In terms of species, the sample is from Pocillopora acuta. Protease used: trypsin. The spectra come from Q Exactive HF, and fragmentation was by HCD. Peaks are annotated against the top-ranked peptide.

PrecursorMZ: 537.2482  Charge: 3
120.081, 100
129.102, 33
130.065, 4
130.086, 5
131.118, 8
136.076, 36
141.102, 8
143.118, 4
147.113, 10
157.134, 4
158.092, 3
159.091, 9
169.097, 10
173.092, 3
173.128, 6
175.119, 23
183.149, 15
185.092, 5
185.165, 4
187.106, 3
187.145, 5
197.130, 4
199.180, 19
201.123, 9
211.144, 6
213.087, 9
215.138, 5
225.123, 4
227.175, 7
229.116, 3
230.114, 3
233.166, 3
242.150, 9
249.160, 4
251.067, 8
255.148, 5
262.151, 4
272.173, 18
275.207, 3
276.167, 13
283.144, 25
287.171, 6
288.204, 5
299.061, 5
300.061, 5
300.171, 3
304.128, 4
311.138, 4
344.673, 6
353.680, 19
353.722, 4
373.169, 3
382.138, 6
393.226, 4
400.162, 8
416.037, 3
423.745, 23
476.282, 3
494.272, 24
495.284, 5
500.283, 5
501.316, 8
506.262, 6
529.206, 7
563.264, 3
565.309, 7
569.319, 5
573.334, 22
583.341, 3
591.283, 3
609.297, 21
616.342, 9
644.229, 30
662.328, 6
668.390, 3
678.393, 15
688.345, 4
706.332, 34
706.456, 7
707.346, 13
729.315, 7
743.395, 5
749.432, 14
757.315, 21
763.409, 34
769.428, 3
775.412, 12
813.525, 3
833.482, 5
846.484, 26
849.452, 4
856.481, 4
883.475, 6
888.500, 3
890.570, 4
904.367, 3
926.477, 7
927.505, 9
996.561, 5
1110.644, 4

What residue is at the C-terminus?
Arginine, R.

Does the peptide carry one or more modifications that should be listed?
No.

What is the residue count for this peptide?
It contains 13 residues.

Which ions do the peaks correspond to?
* 175.12 = y1
* 393.23 = y3
* 494.27 = y4
* 609.30 = y5
* 353.68 = y6++
* 400.16 = b3
* 529.21 = b4
* 644.23 = b5
* 757.32 = b6
* 158.09 = y1-NH3
* 591.28 = y5-H2O
* 688.35 = y6-H2O
* 344.67 = y6-H2O++
* 729.32 = a6
* 382.14 = internal HED
* 120.08 = imm(F)

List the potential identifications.
DFHEDLFPDTFAR
Confidence: secure, 99%
Alternatives: none in contention

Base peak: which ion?
The peak at m/z 120.081 belongs to imm(F), i.e. the immonium ion of phenylalanine.

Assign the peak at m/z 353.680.
The peak at m/z 353.680 belongs to y6++, i.e. the last 6 residues (PDTFAR), charge 2+.